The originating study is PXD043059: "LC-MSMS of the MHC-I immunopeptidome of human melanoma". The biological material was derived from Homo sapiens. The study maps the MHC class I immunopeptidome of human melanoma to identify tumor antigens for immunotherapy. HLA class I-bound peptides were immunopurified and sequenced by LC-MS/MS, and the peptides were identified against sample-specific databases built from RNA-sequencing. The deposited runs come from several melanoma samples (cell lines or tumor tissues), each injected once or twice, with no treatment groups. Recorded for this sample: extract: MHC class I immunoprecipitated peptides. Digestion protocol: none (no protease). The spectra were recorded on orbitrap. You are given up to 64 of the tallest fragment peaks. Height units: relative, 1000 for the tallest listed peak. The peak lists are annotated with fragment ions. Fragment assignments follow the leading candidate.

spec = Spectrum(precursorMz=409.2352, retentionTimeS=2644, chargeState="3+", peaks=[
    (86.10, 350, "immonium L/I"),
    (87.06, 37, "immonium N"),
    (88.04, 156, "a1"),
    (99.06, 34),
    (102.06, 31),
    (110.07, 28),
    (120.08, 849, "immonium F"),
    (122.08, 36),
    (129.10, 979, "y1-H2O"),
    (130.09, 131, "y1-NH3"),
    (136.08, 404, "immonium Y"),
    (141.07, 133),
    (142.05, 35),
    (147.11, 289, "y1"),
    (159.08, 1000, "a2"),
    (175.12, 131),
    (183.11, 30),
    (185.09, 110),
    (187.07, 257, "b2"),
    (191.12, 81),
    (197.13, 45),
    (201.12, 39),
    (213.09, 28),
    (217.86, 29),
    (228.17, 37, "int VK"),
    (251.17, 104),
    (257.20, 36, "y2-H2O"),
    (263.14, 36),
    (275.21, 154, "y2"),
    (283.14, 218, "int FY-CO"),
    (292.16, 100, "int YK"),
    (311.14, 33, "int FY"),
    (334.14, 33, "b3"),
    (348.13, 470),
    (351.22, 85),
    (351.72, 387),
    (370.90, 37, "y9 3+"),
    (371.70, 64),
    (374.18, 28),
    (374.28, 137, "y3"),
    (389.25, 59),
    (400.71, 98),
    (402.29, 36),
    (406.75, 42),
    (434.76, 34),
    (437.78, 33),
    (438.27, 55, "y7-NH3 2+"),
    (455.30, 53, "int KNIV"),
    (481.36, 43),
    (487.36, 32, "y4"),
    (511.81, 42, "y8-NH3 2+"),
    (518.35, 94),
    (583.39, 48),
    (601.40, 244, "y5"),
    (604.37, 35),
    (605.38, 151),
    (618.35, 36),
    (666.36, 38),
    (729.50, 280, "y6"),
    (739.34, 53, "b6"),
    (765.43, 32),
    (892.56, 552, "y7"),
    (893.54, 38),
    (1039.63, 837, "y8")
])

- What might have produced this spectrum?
  1. DAFYKNIVKK, 0.99